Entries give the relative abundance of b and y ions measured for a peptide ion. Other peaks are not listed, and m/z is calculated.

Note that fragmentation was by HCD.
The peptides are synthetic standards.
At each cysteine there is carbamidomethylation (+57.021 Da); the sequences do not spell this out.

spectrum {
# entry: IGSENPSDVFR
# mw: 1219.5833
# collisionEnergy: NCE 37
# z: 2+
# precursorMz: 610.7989
m/e       int       annotation
=============================
720.367   100       y6
421.256   31        y3
834.410   26        y7
1107.506  23        y10
175.119   18        y1
171.113   17        b2
623.315   17        y5
322.187   12        y2
360.687   11        y6(2+)
536.283   9         y4
258.145   8         b3
1050.485  8         y9
963.453   6         y8
387.187   4         b4
501.230   2         b5
}

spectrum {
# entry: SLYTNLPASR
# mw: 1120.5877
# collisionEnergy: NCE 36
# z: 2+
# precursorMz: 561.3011
m/e       int       annotation
=============================
430.241   100       y4
758.416   82        y7
921.479   67        y8
657.368   58        y6
201.123   28        b2
543.325   27        y5
175.119   14        y1
333.188   5         y3
364.187   5         b3
262.151   4         y2
329.188   1         y6(2+)
465.234   1         b4
}

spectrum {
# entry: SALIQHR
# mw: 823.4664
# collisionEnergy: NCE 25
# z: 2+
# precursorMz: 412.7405
m/e       int       annotation
=============================
553.320   100       y4
440.236   88        y3
333.706   79        y5(2+)
666.405   69        y5
272.160   45        b3
159.076   34        b2
369.224   27        y6(2+)
277.164   19        y4(2+)
312.178   19        y2
175.119   18        y1
385.245   5         b4
737.442   2         y6
}

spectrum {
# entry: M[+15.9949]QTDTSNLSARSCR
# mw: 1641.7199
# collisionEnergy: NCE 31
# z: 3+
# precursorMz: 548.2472
m/e       int       annotation
=============================
684.320   100       y12(2+)
633.796   40        y11(2+)
576.283   37        y10(2+)
525.759   19        y9(2+)
748.350   13        y13(2+)
276.101   11        b2
482.243   9         y8(2+)
425.222   7         y7(2+)
175.119   5         y1
368.680   5         y6(2+)
377.149   2         b3
}

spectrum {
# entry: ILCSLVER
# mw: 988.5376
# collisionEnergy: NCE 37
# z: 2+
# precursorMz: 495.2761
m/e       int       annotation
=============================
763.377   100       y6
603.346   41        y5
876.461   29        y7
175.119   19        y1
516.314   11        y4
403.230   10        y3
227.175   9         b2
304.162   6         y2
382.192   2         y6(2+)
387.206   2         b3
}

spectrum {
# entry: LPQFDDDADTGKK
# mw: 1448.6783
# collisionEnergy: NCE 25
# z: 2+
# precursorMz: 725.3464
m/e       int       annotation
=============================
668.804   100       y12(2+)
1111.490  16        y10
433.277   14        y4
620.278   12        y11(2+)
964.422   9         y9
1239.549  9         y11
211.144   7         b2
1017.416  7         b9
339.203   5         b3
619.341   5         y6
734.368   5         y7
849.395   5         y8
147.113   4         y1
601.298   4         b5
486.271   3         b4
831.352   3         b7
332.229   2         y3
1303.580  2         b12
548.304   1         y5
1175.485  1         b11
1336.602  1         y12
}

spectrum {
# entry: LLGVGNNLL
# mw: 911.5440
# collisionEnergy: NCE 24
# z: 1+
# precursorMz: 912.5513
m/e       int       annotation
=============================
781.457   100       b8
686.383   99        y7
668.373   37        b7
530.293   21        y5
629.362   21        y6
554.330   14        b6
799.467   10        y8
473.272   7         y4
383.265   5         b4
284.197   3         b3
440.287   3         b5
359.229   2         y3
}

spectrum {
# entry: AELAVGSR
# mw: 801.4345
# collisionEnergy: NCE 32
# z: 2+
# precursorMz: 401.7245
m/e       int       annotation
=============================
489.278   100       y5
602.362   86        y6
201.087   66        b2
418.241   60        y4
319.172   39        y3
314.171   17        b3
175.119   12        y1
731.405   5         y7
262.151   3         y2
385.208   3         b4
209.624   1         y4(2+)
}

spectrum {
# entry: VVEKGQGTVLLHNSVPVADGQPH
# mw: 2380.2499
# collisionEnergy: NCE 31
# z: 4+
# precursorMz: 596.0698
m/e       int       annotation
=============================
253.130   100       y2
624.274   82        y6
731.904   71        b14(2+)
410.701   61        y8(2+)
781.438   57        b15(2+)
820.395   37        y8
156.077   34        y1
553.237   33        y5
438.210   28        y4
688.388   20        b13(2+)
199.144   19        b2
488.272   13        b14(3+)
631.367   7         b12(2+)
506.295   5         b10(2+)
879.499   5         b17(2+)
328.187   4         b3
641.362   4         b6
799.431   4         b8
1124.667  4         b11
312.640   3         y6(2+)
698.383   3         b7
728.378   3         y21(3+)
898.499   3         b9
1011.583  3         b10
400.219   2         b8(2+)
449.753   2         b9(2+)
456.282   2         b4
459.261   2         b13(3+)
513.303   2         b5
742.386   2         y14(2+)
829.965   2         b16(2+)
277.122   1         y5(2+)
362.175   1         y7(2+)
629.302   1         y12(2+)
685.364   1         y20(3+)
}